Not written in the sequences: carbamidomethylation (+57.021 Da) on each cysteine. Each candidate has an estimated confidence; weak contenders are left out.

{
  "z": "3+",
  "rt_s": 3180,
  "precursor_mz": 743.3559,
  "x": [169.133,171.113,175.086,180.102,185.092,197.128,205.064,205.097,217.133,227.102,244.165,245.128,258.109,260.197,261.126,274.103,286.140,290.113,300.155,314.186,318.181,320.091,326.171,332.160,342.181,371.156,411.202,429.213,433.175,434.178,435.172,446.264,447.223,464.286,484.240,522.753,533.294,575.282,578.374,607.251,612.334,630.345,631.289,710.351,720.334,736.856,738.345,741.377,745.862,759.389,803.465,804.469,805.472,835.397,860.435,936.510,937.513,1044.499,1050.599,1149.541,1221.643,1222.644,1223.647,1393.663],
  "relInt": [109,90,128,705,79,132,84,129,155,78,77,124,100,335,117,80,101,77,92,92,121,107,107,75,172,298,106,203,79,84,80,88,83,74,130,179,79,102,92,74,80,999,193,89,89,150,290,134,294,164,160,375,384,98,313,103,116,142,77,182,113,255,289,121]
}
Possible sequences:
1. FGIEGAYPPFSW[Oxidation]TEPSGELK [75%]
Observed mass: 2227.046 Da
Peak labels:
- 260.20: y2
- 446.26: y4
- 533.29: y5
- 630.35: y6
- 759.39: y7
- 860.44: y8
- 1149.54: y10
- 1393.66: y12
- 745.86: y13²⁺
- 205.10: b2
- 318.18: b3
- 447.22: b4
- 575.28: b6
- 738.35: b7
- 835.40: b8
- 612.33: y6-H2O
- 741.38: y7-H2O
- 1044.50: y9-H2O
- 522.75: y9-H2O²⁺
- 736.86: y13-H2O²⁺
- 429.21: b4-H2O
- 720.33: b7-H2O
- 710.35: a7
- 171.11: GI internal
- 185.09: PS internal
- 217.13: PF-CO internal
- 227.10: EP internal
- 245.13: PF internal
- 258.11: EGA internal
- 274.10: SGE internal
- 290.11: SW[Oxidation] internal
- 300.16: GIE internal
- 332.16: AYP internal
- 342.18: PPF internal
- 371.16: EPSG internal
- 433.18: W[Oxidation]TE internal
- 484.24: PSGEL internal
- 631.29: PPFSW[Oxidation] internal

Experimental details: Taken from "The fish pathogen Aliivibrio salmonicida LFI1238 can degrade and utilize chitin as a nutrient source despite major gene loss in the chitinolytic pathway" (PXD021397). The sample derives from Aliivibrio salmonicida LFI1238. Proteolytic enzyme: trypsin. How were the spectra acquired? On Q Exactive, using HCD.